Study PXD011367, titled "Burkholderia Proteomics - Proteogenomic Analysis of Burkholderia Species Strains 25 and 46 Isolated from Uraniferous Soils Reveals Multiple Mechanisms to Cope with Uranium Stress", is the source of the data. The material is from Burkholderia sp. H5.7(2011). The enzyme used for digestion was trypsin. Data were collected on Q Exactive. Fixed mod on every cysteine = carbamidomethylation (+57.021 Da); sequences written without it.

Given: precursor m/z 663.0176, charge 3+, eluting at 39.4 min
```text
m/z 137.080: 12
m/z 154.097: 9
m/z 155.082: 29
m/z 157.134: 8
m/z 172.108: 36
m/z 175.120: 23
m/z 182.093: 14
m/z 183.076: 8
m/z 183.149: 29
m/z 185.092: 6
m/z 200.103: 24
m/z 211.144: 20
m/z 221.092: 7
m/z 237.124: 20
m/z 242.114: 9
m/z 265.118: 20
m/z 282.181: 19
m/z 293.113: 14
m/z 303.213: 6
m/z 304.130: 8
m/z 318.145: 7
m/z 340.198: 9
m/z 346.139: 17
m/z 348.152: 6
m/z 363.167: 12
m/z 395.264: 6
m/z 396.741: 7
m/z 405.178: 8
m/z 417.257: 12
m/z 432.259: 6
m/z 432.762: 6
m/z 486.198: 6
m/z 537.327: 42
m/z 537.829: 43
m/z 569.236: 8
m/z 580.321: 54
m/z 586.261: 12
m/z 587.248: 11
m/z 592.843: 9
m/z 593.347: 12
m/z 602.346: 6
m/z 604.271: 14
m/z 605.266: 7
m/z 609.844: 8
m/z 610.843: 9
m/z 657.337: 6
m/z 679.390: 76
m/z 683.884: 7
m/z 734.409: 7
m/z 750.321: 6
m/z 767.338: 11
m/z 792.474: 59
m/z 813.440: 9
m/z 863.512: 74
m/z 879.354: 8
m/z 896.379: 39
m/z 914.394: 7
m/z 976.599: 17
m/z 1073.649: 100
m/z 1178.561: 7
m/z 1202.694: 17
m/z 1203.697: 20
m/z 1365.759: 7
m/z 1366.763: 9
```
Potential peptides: not identified